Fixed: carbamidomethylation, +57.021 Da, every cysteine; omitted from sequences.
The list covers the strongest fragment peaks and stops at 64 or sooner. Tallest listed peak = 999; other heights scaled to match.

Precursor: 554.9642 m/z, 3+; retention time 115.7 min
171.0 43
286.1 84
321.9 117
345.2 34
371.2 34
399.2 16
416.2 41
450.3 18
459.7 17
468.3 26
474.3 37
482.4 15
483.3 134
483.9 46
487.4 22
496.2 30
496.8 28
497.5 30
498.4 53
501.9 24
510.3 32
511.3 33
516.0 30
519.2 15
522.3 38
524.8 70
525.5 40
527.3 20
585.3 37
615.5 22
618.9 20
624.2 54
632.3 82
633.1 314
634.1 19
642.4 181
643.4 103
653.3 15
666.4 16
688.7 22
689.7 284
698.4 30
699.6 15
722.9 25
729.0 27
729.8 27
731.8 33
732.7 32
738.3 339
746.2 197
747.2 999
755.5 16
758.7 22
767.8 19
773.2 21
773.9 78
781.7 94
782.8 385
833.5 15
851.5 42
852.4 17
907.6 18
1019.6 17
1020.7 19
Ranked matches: none found
Neutral mass: 1661.871 Da

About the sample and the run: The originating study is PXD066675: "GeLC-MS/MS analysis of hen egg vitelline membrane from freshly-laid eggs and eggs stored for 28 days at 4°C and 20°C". The sample was obtained from Gallus gallus. Sample details: strain: Lohmann Tradition laying hens; material: egg vitelline membrane; time: 28 days storage; treatment: storage at 20 °C. Cleaved with trypsin. MS/MS acquired on LTQ Orbitrap Velos. Low-resolution MS/MS; allow 0.5 m/z on fragment masses.